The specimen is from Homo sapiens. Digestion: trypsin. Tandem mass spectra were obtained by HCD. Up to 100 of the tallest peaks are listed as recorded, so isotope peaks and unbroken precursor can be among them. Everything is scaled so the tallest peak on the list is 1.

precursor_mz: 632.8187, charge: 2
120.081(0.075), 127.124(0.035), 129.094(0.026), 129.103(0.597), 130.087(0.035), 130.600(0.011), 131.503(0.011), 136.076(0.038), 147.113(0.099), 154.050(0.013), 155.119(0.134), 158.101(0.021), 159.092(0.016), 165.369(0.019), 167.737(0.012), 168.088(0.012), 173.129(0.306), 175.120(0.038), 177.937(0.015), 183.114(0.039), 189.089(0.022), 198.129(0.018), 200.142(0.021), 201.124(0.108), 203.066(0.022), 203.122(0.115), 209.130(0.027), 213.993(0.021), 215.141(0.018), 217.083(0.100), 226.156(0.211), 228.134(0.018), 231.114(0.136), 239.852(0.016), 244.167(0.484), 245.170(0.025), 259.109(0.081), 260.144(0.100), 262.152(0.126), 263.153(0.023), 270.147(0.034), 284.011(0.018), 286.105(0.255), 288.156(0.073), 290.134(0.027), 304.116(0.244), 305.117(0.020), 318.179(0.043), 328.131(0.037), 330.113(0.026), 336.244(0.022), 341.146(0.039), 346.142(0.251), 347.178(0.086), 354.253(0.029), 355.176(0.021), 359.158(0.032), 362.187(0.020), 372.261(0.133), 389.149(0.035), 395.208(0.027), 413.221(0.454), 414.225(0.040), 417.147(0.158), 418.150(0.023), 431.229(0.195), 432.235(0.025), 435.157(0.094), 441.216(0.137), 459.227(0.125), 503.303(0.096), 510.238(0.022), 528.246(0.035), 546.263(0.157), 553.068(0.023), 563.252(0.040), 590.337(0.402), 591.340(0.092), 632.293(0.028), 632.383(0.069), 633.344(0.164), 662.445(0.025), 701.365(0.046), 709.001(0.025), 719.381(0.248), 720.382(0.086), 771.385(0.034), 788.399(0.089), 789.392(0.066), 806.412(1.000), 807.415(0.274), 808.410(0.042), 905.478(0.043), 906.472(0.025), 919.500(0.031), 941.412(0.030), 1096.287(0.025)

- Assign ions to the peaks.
  y1 (147.113); y2 (244.167); y3 (372.261); y4 (503.303); y5 (590.337); y6 (719.381); y7 (806.412); y8 (919.500); b2 (259.109); b3 (346.142); b4 (459.227); b5 (546.263); y1-H2O (129.103); y1-NH3 (130.087); y2-H2O (226.156); y3-H2O (354.253); y6-H2O (701.365); y7-H2O (788.399); y7-NH3 (789.392); b3-H2O (328.131); b4-H2O (441.216); b5-H2O (528.246); a2 (231.114); a4 (431.229); internal SI-CO (173.129); internal SI-H2O (183.114); internal SE-CO (189.089); internal SI (201.124); internal SE (217.083); internal MK (260.144); internal SIS-H2O (270.147); internal SES-H2O (286.105); internal SIS (288.156); internal SES (304.116); internal SMK (347.178); internal SESM (435.157); immonium F (120.081); y2 13C (245.170); internal SES 13C (305.117); a4 13C (432.235); y5 13C (591.340); y6 13C (720.382); y7 13C (807.415)

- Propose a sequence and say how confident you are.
  1) [-17.0265]-QFSISESMKPK, probability 0.99

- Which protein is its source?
  Succinate dehydrogenase assembly factor 3, mitochondrial (SDHAF3, Q9NRP4), residues 114 to 124.

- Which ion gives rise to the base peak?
  m/z 806.412, ion y7, the last 7 residues (SESMKPK), charge 1+.